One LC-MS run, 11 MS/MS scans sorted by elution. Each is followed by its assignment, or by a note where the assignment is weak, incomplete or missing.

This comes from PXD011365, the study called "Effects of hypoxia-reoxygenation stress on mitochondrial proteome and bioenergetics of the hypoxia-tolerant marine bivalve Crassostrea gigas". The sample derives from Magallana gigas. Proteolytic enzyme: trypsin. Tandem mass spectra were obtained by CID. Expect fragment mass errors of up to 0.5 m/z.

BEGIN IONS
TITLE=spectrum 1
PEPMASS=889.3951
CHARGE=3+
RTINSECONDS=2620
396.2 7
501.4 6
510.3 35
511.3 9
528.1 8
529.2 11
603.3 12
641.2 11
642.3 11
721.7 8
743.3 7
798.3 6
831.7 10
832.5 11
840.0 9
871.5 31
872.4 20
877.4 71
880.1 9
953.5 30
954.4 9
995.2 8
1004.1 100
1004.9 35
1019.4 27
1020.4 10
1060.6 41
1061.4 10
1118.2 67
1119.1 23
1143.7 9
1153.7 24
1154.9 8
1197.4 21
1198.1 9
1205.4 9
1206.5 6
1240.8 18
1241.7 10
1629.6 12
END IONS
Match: QGSSADITNEEEQAGEPETSKDQSK at M+1
Est. probability: 90%
Other possibilities: none found
What each peak is:
m/z 501.4: y9-H2O^2
m/z 510.3: y9^2
m/z 528.1: b6-H2O
m/z 529.2: b6-NH3
m/z 603.3: y11^2
m/z 641.2: b7-H2O
m/z 743.3: b8-NH3
m/z 798.3: y22^3
m/z 831.7: y15^2
m/z 953.5: y17^2
m/z 995.2: y18-H2O^2
m/z 1004.1: y18^2
m/z 1019.4: y9
m/z 1020.4: y9 M+1
m/z 1060.6: y19^2
m/z 1118.2: y20^2
m/z 1143.7: b22-H2O^2
m/z 1153.7: y21^2
m/z 1197.4: y22^2
m/z 1205.4: y11
m/z 1206.5: y11 M+1
m/z 1240.8: y23^2
m/z 1629.6: b16-NH3

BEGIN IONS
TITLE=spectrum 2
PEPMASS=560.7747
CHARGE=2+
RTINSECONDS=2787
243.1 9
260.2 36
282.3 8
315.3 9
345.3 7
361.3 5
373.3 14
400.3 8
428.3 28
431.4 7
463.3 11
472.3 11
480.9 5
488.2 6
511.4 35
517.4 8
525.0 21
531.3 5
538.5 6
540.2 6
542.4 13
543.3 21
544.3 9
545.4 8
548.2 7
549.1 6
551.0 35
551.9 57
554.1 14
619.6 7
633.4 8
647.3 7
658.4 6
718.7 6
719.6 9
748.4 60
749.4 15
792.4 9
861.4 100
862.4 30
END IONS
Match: VC[+57.0215]LN[+0.9840]GINSSR
Est. probability: 99%
Other possibilities: none found
What each peak is:
m/z 243.1: b2-NH3
m/z 260.2: b2
m/z 345.3: a3
m/z 373.3: b3
m/z 431.4: y8^2
m/z 463.3: y4
m/z 488.2: b4
m/z 511.4: y9^2
m/z 551.9: p-H2O^2
m/z 633.4: y6
m/z 658.4: b6
m/z 748.4: y7
m/z 749.4: y7 M+1
m/z 861.4: y8
m/z 862.4: y8 M+1

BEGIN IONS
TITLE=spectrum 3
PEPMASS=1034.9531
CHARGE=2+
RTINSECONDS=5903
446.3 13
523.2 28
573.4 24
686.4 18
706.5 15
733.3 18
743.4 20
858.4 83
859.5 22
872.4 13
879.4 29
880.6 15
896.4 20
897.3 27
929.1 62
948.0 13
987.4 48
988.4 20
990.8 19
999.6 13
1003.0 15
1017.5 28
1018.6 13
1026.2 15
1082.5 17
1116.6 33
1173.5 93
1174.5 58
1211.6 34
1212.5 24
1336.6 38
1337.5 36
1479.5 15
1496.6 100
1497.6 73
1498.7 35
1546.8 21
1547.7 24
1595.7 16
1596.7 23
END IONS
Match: VINFVC[+57.0215]YGEEN[+0.9840]GYSAM[+15.9949]AK
Est. probability: 98%
Other possibilities: none found
What each peak is:
m/z 446.3: a4
m/z 523.2: y5
m/z 573.4: b5
m/z 686.4: y6
m/z 733.3: b6
m/z 743.4: y7
m/z 858.4: y8
m/z 859.5: y8 M+1
m/z 879.4: b7-NH3
m/z 896.4: b7
m/z 929.1: y16^2
m/z 987.4: y9
m/z 988.4: y9 M+1
m/z 1026.2: p-H2O^2
m/z 1082.5: b9
m/z 1116.6: y10
m/z 1173.5: y11
m/z 1174.5: y11 M+1
m/z 1211.6: b10
m/z 1212.5: b10 M+1
m/z 1336.6: y12
m/z 1337.5: y12 M+1
m/z 1479.5: y13-NH3
m/z 1496.6: y13
m/z 1497.6: y13 M+1
m/z 1546.8: b13
m/z 1547.7: b13 M+1
m/z 1595.7: y14

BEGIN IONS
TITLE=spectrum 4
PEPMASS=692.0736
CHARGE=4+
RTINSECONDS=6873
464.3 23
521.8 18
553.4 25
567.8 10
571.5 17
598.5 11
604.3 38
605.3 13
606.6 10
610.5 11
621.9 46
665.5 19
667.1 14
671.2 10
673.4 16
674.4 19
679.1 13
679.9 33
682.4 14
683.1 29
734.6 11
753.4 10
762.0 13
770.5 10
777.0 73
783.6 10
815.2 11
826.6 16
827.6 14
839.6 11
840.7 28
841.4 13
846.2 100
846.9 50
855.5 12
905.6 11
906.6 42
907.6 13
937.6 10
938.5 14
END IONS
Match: DIGDKYMNFQYFTVDGNPDNVRR at M+1
Est. probability: 80%
Other possibilities: DIGDKYMN[+0.9840]FQYFTVDGNPDNVRR 5%
The extra dalton could be deamidation or an isotope peak.
What each peak is (best match):
m/z 571.5: y10^2
m/z 621.9: y11^2
m/z 762.0: b12^2
m/z 777.0: y13^2
m/z 846.2: y21^3
m/z 937.6: b8

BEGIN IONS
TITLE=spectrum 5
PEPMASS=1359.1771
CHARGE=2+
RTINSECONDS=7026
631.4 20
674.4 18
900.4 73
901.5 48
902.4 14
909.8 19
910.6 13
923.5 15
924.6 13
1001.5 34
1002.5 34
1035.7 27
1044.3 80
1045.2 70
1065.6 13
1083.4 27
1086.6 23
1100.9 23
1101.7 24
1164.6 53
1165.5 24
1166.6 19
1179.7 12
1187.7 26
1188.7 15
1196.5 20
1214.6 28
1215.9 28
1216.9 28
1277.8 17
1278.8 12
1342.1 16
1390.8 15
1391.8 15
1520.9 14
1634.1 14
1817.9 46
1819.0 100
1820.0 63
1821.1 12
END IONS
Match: no peptide assigned

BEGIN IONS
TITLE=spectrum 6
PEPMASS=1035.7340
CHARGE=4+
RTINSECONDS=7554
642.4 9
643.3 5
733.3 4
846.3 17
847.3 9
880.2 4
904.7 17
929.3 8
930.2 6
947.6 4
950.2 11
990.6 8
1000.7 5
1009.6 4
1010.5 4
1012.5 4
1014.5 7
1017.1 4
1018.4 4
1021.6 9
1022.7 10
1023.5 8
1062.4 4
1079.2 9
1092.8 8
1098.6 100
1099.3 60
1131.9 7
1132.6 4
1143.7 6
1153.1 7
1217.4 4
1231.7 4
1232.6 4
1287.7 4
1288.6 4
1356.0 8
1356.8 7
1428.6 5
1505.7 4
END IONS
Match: EMIDEEVPVEQEPEAQEEEPQNAGEPKPFSWAALASK at M+1
Est. probability: 90%
Other possibilities: none found
What each peak is:
m/z 846.3: b7
m/z 847.3: b7 M+1
m/z 904.7: y25^3
m/z 950.2: y18^2
m/z 1079.2: y20^2
m/z 1098.6: y30^3
m/z 1143.7: y21^2
m/z 1428.6: b12

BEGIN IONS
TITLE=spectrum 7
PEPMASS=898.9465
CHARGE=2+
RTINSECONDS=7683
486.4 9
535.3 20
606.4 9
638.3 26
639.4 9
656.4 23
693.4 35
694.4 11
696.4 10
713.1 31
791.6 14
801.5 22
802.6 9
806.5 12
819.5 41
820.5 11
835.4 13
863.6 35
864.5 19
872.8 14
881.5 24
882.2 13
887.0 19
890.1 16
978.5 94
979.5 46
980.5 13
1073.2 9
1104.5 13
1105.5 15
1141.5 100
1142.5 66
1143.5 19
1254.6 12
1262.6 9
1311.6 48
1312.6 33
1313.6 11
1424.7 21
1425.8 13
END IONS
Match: TDGVLGLYN[+0.9840]GLSASIC[+57.0215]R
Est. probability: 95%
Other possibilities: none found
What each peak is:
m/z 486.4: b5
m/z 535.3: y4
m/z 606.4: y5
m/z 638.3: b7-H2O
m/z 639.4: b7-H2O M+1
m/z 656.4: b7
m/z 693.4: y6
m/z 694.4: y6 M+1
m/z 713.1: y13^2
m/z 801.5: b8-H2O
m/z 802.6: b8-H2O M+1
m/z 806.5: y7
m/z 819.5: b8
m/z 820.5: b8 M+1
m/z 863.6: y8
m/z 864.5: y8 M+1
m/z 890.1: p-H2O^2
m/z 978.5: y9
m/z 979.5: y9 M+1
m/z 1104.5: b11
m/z 1141.5: y10
m/z 1142.5: y10 M+1
m/z 1254.6: y11
m/z 1262.6: b13
m/z 1311.6: y12
m/z 1312.6: y12 M+1
m/z 1424.7: y13
m/z 1425.8: y13 M+1

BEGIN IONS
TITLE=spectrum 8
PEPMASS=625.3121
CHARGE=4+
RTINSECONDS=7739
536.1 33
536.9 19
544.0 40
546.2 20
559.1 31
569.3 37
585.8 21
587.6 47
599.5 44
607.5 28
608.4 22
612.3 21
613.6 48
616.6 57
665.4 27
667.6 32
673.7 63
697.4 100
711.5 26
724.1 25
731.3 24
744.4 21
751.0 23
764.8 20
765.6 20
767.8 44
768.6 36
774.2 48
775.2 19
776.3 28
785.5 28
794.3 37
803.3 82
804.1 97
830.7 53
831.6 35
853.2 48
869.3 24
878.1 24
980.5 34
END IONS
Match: IRDDLMPLC[+57.0215]HVALAVETC[+71.0371]GWK
Est. probability: 35%
Other possibilities: none found
What each peak is:
m/z 569.3: b15^3
m/z 585.8: y15^3
m/z 612.3: b16^3
m/z 665.4: y5
m/z 711.5: b12^2
m/z 744.4: b6
m/z 767.8: b13^2
m/z 794.3: y6
m/z 803.3: b14^2
m/z 853.2: b15^2
m/z 878.1: y15^2

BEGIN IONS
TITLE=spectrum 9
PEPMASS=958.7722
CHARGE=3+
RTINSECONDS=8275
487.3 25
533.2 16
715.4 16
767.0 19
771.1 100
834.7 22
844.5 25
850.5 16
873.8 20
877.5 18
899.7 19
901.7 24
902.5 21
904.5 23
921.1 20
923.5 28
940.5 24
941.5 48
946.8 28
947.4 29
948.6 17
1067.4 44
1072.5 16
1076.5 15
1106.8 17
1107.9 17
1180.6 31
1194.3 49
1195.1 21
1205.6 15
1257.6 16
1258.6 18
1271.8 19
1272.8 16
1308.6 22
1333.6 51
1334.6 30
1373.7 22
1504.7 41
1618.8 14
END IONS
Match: HYFAEWIEEQPWGQIDENNPSQR at M+1
Est. probability: 90%
Other possibilities: none found
What each peak is:
m/z 487.3: y4
m/z 715.4: y6
m/z 771.1: y13^2
m/z 844.5: y7
m/z 899.7: y15^2
m/z 901.7: b14^2
m/z 941.5: y8-H2O
m/z 947.4: b7
m/z 948.6: b7 M+1
m/z 1072.5: y9
m/z 1076.5: b8
m/z 1194.3: b19^2
m/z 1205.6: b9
m/z 1257.6: y11
m/z 1333.6: b10
m/z 1334.6: b10 M+1

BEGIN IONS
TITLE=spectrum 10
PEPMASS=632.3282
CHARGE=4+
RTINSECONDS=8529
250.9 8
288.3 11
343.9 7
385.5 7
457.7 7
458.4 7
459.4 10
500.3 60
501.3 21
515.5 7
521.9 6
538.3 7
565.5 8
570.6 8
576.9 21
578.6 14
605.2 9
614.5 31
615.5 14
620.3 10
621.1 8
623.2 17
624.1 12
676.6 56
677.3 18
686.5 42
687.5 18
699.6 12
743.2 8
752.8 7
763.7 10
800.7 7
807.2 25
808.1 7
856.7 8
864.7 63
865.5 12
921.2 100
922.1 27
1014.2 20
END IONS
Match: IRDEN[+0.9840]GEVSQELLDKIWPDLR
Est. probability: 85%
Other possibilities: none found
What each peak is:
m/z 250.9: y4^2
m/z 288.3: y2
m/z 457.7: b8^2
m/z 500.3: y4
m/z 521.9: y8^2
m/z 565.5: b10^2
m/z 576.9: b15^3
m/z 578.6: y9^2
m/z 614.5: y15^3 or b16^3
m/z 676.6: b17^3
m/z 686.5: y5 or b6
m/z 699.6: y11^2
m/z 743.2: b13^2
m/z 763.7: y12^2
m/z 800.7: b14^2
m/z 807.2: y13^2
m/z 856.7: y14^2
m/z 864.7: b15^2
m/z 921.2: y15^2 or b16^2
m/z 1014.2: b17^2

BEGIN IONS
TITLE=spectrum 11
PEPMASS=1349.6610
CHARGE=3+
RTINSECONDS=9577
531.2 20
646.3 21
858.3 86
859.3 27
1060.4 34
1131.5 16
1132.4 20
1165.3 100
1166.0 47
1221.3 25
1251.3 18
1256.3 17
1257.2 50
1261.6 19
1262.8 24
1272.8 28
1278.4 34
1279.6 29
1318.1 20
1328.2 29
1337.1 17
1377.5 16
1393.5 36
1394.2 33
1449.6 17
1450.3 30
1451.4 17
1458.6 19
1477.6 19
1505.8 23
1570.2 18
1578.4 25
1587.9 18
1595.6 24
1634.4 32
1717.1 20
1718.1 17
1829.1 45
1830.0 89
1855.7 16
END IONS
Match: FNQPEYLQQIIETIPIYTHVLQ[+0.9840]VFASDPDDGNNAR
Est. probability: 35%
Other possibilities: FN[+0.9840]QPEYLQQIIETIPIYTHVLQVFASDPDDGNNAR 15%; FNQPEYLQ[+0.9840]QIIETIPIYTHVLQVFASDPDDGNNAR 10%; FNQPEYLQQ[+0.9840]IIETIPIYTHVLQVFASDPDDGNNAR 10%
Localization is not certain.
What each peak is (best match):
m/z 531.2: y5
m/z 646.3: y6
m/z 858.3: y8
m/z 859.3: y8 M+1
m/z 1060.4: y10
m/z 1131.5: y11
m/z 1165.3: b19^2
m/z 1166.0: y21^2
m/z 1261.6: b10
m/z 1262.8: y33^3 or b21-NH3^2
m/z 1272.8: y23^2
m/z 1278.4: y12
m/z 1279.6: y12 M+1
m/z 1328.2: y24-H2O^2
m/z 1337.1: y24^2
m/z 1377.5: y13
m/z 1393.5: y25^2
m/z 1450.3: y26^2
m/z 1458.6: b24^2
m/z 1578.4: y28^2
m/z 1595.6: b27^2
m/z 1829.1: y32^2
m/z 1855.7: y17